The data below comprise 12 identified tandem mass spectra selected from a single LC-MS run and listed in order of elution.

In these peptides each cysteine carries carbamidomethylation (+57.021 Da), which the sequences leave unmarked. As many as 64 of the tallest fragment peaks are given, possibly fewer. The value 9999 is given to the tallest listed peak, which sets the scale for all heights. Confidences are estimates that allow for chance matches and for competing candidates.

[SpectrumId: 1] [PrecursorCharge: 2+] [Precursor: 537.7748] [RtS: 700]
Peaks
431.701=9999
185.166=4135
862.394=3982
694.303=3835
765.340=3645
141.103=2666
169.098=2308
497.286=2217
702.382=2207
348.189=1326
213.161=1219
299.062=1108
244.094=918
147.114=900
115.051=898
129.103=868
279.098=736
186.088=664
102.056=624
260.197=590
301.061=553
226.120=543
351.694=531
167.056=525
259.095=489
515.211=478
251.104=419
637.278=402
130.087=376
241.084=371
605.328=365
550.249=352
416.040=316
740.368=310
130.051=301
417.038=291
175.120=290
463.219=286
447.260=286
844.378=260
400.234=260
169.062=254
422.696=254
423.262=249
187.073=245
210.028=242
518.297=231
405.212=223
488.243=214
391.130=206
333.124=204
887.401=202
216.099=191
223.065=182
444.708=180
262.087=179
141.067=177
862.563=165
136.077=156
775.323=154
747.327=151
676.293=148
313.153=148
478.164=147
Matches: {"VIPAGSSDGGSK": "99%"}
Assignments: 431.701 -> y(10)++, 185.166 -> a(2), 862.394 -> y(10), 694.303 -> y(8), 765.340 -> y(9), 141.103 -> internal-PA-CO, 169.098 -> internal-PA, 348.189 -> y(4), 213.161 -> b(2), 147.114 -> y(1), 115.051 -> internal-GG, 129.103 -> y(1)-H2O, 226.120 -> internal-PAG, 515.211 -> internal-PAGSSD, 637.278 -> y(7), 130.087 -> y(1)-NH3, 550.249 -> y(6), 463.219 -> y(5), 844.378 -> y(10)-H2O, 422.696 -> y(10)-H2O++, 488.243 -> y(11)++, 216.099 -> internal-AGS, 747.327 -> y(9)-H2O, 676.293 -> y(8)-H2O, 313.153 -> internal-PAGS

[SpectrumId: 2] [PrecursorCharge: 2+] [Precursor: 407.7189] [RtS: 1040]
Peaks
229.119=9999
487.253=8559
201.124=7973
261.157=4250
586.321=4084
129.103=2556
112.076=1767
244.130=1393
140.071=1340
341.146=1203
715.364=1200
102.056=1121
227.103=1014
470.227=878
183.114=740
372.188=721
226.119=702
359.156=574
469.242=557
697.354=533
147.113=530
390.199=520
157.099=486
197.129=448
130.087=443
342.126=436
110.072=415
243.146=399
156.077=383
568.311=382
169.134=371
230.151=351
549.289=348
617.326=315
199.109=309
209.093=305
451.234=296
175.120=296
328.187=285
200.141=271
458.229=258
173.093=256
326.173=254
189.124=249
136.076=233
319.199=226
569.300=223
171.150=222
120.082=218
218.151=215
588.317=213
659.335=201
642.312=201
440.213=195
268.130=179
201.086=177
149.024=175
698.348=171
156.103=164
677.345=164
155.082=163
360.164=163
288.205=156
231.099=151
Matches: {"VEVPENK": "99%"}
Assignments: 229.119 -> b(2), 487.253 -> y(4), 201.124 -> a(2), 261.157 -> y(2), 586.321 -> y(5), 129.103 -> y(1)-H2O, 244.130 -> y(4)++, 341.146 -> internal-PEN, 715.364 -> y(6), 102.056 -> E immonium, 227.103 -> internal-PE, 470.227 -> y(4)-NH3, 372.188 -> y(3)-H2O, 469.242 -> y(4)-H2O, 697.354 -> y(6)-H2O, 147.113 -> y(1), 390.199 -> y(3), 197.129 -> internal-VP, 130.087 -> y(1)-NH3, 243.146 -> y(2)-H2O, 568.311 -> y(5)-H2O, 169.134 -> internal-VP-CO, 199.109 -> internal-PE-CO, 209.093 -> internal-PE-H2O, 328.187 -> b(3), 326.173 -> internal-EVP, 569.300 -> y(5)-NH3, 440.213 -> internal-VPEN

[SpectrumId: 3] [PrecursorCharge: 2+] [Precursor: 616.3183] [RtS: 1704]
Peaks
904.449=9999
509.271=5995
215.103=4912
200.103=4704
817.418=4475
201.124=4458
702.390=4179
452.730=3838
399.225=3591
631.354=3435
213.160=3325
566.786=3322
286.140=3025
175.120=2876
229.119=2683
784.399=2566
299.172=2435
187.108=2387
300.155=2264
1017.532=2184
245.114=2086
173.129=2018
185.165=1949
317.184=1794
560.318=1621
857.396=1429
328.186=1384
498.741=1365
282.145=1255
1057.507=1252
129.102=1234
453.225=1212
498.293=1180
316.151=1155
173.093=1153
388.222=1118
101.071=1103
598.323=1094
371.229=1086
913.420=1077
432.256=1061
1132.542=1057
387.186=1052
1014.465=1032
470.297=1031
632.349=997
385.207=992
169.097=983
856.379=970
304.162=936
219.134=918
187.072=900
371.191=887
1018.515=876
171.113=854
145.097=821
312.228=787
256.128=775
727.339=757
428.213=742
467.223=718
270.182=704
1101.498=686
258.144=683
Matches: {"VDISDAAQKER": "99%"}
Assignments: 904.449 -> y(8), 509.271 -> y(9)++, 215.103 -> b(2), 200.103 -> internal-AQ, 817.418 -> y(7), 201.124 -> internal-IS, 702.390 -> y(6), 452.730 -> y(8)++, 631.354 -> y(5), 566.786 -> y(10)++, 175.120 -> y(1), 229.119 -> internal-DI, 187.108 -> a(2), 1017.532 -> y(9), 173.129 -> internal-IS-CO, 560.318 -> y(4), 328.186 -> b(3), 1057.507 -> b(10), 316.151 -> internal-DIS, 101.071 -> Q immonium, 432.256 -> y(3), 387.186 -> internal-ISDA, 304.162 -> y(2), 187.072 -> internal-DA, 258.144 -> internal-KE

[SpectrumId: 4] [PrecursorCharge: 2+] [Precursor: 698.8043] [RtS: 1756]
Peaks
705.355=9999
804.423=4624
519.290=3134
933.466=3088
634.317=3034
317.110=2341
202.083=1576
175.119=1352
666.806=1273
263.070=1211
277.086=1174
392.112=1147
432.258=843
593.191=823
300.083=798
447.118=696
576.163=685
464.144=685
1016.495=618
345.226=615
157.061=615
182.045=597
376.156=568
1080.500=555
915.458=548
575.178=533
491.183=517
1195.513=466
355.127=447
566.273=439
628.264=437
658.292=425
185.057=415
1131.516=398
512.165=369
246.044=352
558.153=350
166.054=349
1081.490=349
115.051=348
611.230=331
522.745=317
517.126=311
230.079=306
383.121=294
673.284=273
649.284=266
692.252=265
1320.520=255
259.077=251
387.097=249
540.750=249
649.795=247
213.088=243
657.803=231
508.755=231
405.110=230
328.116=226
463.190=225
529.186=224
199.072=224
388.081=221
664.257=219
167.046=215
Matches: {"SNDM[Oxidation]EVADSSGIR": "99%"}
Assignments: 705.355 -> y(7), 804.423 -> y(8), 519.290 -> y(5), 933.466 -> y(9), 634.317 -> y(6), 317.110 -> b(3), 202.083 -> b(2), 175.119 -> y(1), 666.806 -> precursor-CH4SO++, 263.070 -> internal-DM[Oxidation], 277.086 -> internal-M[Oxidation]E, 392.112 -> internal-DM[Oxidation]E, 432.258 -> y(4), 593.191 -> b(5), 300.083 -> b(3)-NH3, 447.118 -> b(4)-NH3, 576.163 -> b(5)-NH3, 464.144 -> b(4), 345.226 -> y(3), 376.156 -> internal-M[Oxidation]EV, 1080.500 -> y(10), 915.458 -> y(9)-H2O, 575.178 -> b(5)-H2O, 491.183 -> internal-DM[Oxidation]EV, 185.057 -> b(2)-NH3, 230.079 -> internal-ND, 692.252 -> b(6), 259.077 -> internal-M[Oxidation]E-H2O, 540.750 -> y(10)++, 508.755 -> y(10)-CH4SO++, 529.186 -> b(5)-CH4SO

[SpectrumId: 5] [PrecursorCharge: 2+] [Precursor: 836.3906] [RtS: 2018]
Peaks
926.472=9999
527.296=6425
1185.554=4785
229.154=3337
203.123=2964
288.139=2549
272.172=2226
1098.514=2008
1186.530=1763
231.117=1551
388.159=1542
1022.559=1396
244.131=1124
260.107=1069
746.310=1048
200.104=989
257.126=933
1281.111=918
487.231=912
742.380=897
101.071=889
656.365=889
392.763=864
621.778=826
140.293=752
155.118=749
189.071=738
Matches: {"VMGAQSGDPSSGAPGTPR": "90%"}
Assignments: 926.472 -> y(10), 527.296 -> y(5), 1185.554 -> y(13), 203.123 -> a(2), 288.139 -> b(3), 272.172 -> y(2), 1098.514 -> y(12), 231.117 -> b(2), 260.107 -> internal-MGA, 746.310 -> b(8), 200.104 -> internal-AQ, 257.126 -> internal-GAQ, 487.231 -> b(5), 742.380 -> y(8), 101.071 -> Q immonium, 189.071 -> internal-MG

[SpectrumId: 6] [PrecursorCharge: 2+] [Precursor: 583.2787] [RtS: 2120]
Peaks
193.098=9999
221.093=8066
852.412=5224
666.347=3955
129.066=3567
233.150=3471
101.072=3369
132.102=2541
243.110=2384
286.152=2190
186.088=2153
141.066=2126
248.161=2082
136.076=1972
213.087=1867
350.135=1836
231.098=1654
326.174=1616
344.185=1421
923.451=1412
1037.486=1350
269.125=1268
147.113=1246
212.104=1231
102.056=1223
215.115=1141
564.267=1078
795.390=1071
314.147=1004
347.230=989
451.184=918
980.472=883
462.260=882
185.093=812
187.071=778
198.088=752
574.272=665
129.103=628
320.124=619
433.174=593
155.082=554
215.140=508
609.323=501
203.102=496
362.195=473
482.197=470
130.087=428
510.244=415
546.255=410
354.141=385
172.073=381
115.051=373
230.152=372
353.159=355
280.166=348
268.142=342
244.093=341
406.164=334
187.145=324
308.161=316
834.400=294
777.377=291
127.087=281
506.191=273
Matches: {"GAGGAGEGFDVTK": "99%"}
Assignments: 852.412 -> y(8), 666.347 -> y(6), 129.066 -> b(2), 101.072 -> a(2), 243.110 -> b(4), 286.152 -> a(5), 186.088 -> b(3), 248.161 -> y(2), 923.451 -> y(9), 1037.486 -> y(11), 147.113 -> y(1), 102.056 -> E immonium, 215.115 -> a(4), 795.390 -> y(7), 314.147 -> b(5), 347.230 -> y(3), 980.472 -> y(10), 462.260 -> y(4), 574.272 -> precursor-H2O++, 129.103 -> y(1)-H2O, 320.124 -> internal-GFD, 609.323 -> y(5), 482.197 -> b(7)-H2O, 130.087 -> y(1)-NH3, 510.244 -> y(11)-H2O++, 546.255 -> y(12)-NH3++, 230.152 -> y(2)-H2O, 353.159 -> b(6)-H2O, 244.093 -> internal-GEG, 834.400 -> y(8)-H2O, 777.377 -> y(7)-H2O

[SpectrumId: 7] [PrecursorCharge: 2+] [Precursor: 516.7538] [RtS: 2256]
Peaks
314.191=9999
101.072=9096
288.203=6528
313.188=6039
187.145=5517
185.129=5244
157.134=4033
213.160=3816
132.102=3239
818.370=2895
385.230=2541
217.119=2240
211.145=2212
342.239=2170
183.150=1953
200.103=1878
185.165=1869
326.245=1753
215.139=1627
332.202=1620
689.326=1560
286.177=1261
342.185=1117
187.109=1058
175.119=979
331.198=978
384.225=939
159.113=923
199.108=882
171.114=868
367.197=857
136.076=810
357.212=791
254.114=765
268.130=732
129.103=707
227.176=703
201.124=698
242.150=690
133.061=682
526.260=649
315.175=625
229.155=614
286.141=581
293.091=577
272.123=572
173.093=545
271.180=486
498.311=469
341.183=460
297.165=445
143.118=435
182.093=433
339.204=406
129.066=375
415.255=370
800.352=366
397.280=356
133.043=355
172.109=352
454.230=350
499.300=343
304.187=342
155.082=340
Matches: {"TLEYTYSR": "90%"}
Assignments: 187.145 -> a(2), 818.370 -> y(6), 215.139 -> b(2), 689.326 -> y(5), 175.119 -> y(1), 136.076 -> Y immonium, 526.260 -> y(4), 800.352 -> y(6)-H2O

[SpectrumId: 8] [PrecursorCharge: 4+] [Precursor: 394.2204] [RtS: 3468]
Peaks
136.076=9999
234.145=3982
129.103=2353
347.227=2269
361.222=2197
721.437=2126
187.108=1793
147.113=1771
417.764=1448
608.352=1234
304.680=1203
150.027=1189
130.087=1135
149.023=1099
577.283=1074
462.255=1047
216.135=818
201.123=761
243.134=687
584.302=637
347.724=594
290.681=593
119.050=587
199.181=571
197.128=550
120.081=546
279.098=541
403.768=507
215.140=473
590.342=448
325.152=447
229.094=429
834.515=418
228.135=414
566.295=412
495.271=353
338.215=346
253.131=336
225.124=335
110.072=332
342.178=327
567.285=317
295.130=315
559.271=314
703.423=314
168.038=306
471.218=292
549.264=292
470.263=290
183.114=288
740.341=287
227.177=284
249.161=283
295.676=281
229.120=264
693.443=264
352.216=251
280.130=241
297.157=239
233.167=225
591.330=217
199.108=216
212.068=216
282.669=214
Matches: {"KQHTLIIYDDLSK": "99%"}
Assignments: 136.076 -> Y immonium, 234.145 -> y(2), 129.103 -> y(1)-H2O, 347.227 -> y(3), 361.222 -> b(6)++, 721.437 -> b(6), 147.113 -> y(1), 417.764 -> b(7)++, 608.352 -> b(5), 304.680 -> b(5)++, 130.087 -> y(1)-NH3, 577.283 -> y(5), 462.255 -> y(4), 216.135 -> y(2)-H2O, 201.123 -> internal-LS, 199.181 -> internal-LI-CO, 197.128 -> internal-TL-H2O, 120.081 -> b(2)-H2O++, 279.098 -> internal-YD, 215.140 -> internal-TL, 590.342 -> b(5)-H2O, 834.515 -> b(7), 495.271 -> b(4), 110.072 -> H immonium, 559.271 -> y(5)-H2O, 703.423 -> b(6)-H2O, 183.114 -> internal-LS-H2O, 740.341 -> y(6), 227.177 -> internal-LI, 295.676 -> b(5)-H2O++, 229.120 -> internal-DL, 693.443 -> a(6), 352.216 -> b(6)-H2O++, 591.330 -> b(5)-NH3

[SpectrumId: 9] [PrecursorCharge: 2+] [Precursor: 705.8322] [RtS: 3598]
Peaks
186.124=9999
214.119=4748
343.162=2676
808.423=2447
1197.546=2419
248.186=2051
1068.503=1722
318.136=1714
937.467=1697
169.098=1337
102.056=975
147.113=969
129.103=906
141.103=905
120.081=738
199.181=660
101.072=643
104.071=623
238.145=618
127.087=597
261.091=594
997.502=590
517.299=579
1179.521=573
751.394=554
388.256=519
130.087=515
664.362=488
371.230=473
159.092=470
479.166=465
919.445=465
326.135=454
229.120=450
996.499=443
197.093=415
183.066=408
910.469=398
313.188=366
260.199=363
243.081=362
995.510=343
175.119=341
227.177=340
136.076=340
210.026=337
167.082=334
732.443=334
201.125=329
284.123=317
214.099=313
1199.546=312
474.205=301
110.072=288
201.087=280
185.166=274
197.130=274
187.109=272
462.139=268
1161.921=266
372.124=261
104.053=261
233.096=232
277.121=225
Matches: {"NVEMEGSFEQIK": "99%"}
Assignments: 186.124 -> a(2), 214.119 -> b(2), 343.162 -> b(3), 808.423 -> y(7), 1197.546 -> y(10), 1068.503 -> y(9), 937.467 -> y(8), 102.056 -> E immonium, 147.113 -> y(1), 129.103 -> y(1)-H2O, 120.081 -> F immonium, 101.072 -> Q immonium, 261.091 -> internal-EM, 517.299 -> y(4), 751.394 -> y(6), 388.256 -> y(3), 130.087 -> y(1)-NH3, 664.362 -> y(5), 371.230 -> y(3)-NH3, 919.445 -> y(8)-H2O, 326.135 -> b(3)-NH3, 229.120 -> internal-VE, 197.093 -> b(2)-NH3, 260.199 -> y(2), 243.081 -> internal-EM-H2O, 201.125 -> internal-VE-CO, 474.205 -> b(4), 104.053 -> M immonium, 233.096 -> internal-EM-CO, 277.121 -> internal-FE

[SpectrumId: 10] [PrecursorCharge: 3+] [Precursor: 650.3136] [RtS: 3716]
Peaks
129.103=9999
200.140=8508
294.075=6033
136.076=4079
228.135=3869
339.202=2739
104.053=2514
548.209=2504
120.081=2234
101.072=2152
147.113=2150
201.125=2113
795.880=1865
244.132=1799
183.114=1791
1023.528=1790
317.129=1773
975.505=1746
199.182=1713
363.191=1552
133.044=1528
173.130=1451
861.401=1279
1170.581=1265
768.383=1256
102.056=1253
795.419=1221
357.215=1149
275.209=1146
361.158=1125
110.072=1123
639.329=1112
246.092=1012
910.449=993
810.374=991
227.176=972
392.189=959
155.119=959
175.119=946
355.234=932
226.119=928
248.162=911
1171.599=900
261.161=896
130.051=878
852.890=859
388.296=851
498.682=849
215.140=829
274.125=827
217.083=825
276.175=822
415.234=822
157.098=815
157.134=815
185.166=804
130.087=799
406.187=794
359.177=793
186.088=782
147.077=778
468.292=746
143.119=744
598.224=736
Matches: {"HHVVEESYSLEYLDTK": "90%"}
Assignments: 129.103 -> y(1)-H2O, 136.076 -> Y immonium, 228.135 -> b(4)-H2O++, 147.113 -> y(1), 363.191 -> y(3), 768.383 -> y(6), 102.056 -> E immonium, 110.072 -> H immonium, 639.329 -> y(5), 248.162 -> y(2), 130.087 -> y(1)-NH3

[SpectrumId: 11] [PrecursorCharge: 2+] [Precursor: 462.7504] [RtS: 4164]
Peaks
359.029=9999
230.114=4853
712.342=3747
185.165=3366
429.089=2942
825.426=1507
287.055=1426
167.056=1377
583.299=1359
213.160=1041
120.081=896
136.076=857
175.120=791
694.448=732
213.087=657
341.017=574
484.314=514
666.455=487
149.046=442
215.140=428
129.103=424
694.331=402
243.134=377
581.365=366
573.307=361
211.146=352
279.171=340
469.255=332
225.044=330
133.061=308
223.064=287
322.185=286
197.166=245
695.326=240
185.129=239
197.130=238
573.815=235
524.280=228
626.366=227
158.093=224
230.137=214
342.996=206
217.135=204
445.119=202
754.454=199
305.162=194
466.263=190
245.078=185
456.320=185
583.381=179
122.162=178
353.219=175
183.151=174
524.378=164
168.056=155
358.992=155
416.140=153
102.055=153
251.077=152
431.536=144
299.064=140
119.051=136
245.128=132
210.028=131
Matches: {"VLENFFR": "99%"}
Assignments: 712.342 -> y(5), 185.165 -> a(2), 825.426 -> y(6), 583.299 -> y(4), 213.160 -> b(2), 120.081 -> F immonium, 175.120 -> y(1), 694.331 -> y(5)-H2O, 469.255 -> y(3), 322.185 -> y(2), 158.093 -> y(1)-NH3, 305.162 -> y(2)-NH3, 102.055 -> E immonium

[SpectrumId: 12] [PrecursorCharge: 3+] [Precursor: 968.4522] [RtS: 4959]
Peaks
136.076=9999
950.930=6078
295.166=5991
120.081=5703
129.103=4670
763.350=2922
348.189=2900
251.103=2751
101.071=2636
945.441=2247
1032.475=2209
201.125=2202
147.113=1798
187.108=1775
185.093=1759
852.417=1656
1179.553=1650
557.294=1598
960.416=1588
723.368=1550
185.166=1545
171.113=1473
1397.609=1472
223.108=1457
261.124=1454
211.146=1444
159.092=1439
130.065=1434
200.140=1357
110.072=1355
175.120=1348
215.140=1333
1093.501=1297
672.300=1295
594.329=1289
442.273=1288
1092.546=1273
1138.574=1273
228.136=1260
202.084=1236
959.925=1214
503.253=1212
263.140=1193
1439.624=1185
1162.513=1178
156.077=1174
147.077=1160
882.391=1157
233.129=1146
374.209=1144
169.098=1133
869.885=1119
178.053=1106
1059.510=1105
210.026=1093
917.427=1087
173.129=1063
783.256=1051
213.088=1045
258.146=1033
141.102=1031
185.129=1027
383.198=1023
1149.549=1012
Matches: {"KAELDSSDVSFQQADETSLEEFVGGSK": "90%"}
Assignments: 120.081 -> F immonium, 129.103 -> y(1)-H2O, 348.189 -> y(4), 101.071 -> Q immonium, 1032.475 -> b(10), 147.113 -> y(1), 852.417 -> y(8), 1179.553 -> b(11), 557.294 -> b(5), 723.368 -> y(7), 200.140 -> b(2), 594.329 -> y(6), 202.084 -> internal-GGS

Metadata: Biological source: Marchantia polymorpha. The study sets up miniTurbo-based proximity biotin labelling in the liverwort Marchantia polymorpha, using the plasma membrane SNARE proteins MpSYP12A and MpSYP13B as baits. Streptavidin pulldowns are compared with a Myc co-immunoprecipitation approach to identify candidate interactors of each SNARE. The proteins had been digested by trypsin. Fragmentation was carried out by HCD, with Q Exactive as the instrument.